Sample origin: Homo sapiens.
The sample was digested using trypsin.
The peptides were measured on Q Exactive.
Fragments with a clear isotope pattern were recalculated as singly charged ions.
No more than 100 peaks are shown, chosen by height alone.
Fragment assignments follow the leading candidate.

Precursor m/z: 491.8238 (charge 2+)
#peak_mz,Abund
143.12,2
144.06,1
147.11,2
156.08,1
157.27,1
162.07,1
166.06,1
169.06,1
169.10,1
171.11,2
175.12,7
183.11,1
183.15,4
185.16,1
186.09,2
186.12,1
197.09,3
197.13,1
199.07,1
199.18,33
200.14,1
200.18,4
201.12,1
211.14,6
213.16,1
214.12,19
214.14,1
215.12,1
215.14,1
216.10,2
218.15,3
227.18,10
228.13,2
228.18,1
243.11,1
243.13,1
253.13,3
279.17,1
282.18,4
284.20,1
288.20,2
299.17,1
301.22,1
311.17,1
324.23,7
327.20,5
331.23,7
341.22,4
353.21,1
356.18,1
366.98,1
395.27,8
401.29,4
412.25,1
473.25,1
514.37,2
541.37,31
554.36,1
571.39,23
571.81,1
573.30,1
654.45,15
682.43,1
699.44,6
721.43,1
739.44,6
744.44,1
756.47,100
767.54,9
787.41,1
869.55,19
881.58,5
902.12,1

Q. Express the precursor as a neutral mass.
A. Neutral mass = 2 × (m/z − 1.00728) = 981.633 Da.

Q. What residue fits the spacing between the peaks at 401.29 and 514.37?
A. The residue mass of leucine or isoleucine (L/I) is 113.08, which matches the gap of 113.08.

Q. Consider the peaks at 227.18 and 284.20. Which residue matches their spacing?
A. Difference 57.02, in line with glycine (G) (residue mass 57.02).

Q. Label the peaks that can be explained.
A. y1 = 175.12; y2 = 288.20; y3 = 401.29; y4 = 514.37; y5 = 571.39; y6 = 699.44; y7 = 756.47; y8 = 869.55; b2 = 227.18; b3 = 284.20; b4 = 412.25; y5-NH3 = 554.36; y6-NH3 = 682.43; y7-NH3 = 739.44; a2 = 199.18; int(LG-CO) = 143.12; int(LG) = 171.11; int(GQ) = 186.09; int(GQG) = 243.11; int(LGQ) = 299.17; a2 13C = 200.18; b2 13C = 228.18

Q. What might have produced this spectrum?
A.
* LLGQGLLLR, very strong

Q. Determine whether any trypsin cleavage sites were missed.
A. Zero.